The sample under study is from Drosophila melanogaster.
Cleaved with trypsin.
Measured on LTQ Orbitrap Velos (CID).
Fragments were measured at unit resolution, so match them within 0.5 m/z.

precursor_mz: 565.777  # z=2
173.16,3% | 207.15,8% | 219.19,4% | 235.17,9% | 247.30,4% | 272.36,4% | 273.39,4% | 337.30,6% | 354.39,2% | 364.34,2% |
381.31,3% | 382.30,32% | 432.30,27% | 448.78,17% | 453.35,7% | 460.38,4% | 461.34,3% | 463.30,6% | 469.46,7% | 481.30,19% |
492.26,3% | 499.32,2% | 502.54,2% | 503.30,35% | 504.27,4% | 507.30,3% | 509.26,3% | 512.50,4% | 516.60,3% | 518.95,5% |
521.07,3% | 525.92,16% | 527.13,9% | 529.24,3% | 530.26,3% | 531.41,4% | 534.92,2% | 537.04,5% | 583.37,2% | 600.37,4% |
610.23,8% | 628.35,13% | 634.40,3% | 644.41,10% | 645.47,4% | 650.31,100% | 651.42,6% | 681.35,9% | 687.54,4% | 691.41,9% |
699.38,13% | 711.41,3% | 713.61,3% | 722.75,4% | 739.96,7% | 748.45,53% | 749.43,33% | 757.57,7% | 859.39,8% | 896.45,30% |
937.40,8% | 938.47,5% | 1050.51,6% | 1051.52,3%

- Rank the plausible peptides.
  SFFVFAC[Carbamidomethyl]PR [99%]

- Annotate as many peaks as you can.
  207.15 [a(2)]; 235.17 [b(2)]; 272.36 [y(2)]; 364.34 [b(3)-H2O]; 382.30 [b(3)]; 432.30 [y(3)]; 448.78 [y(7)²⁺]; 453.35 [a(4)]; 463.30 [b(4)-H2O]; 481.30 [b(4)]; 503.30 [y(4)]; 504.27 [y(4) iso1]; 600.37 [a(5)]; 610.23 [b(5)-H2O]; 628.35 [b(5)]; 650.31 [y(5)]; 651.42 [y(5) iso1]; 681.35 [b(6)-H2O]; 699.38 [b(6)]; 749.43 [y(6)]; 859.39 [b(7)]; 896.45 [y(7)]

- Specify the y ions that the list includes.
  y2, y3, y4, y5, y6 and y7.

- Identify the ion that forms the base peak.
  It is y(5) at m/z 650.31: the last 5 residues (FACPR), charge 1+.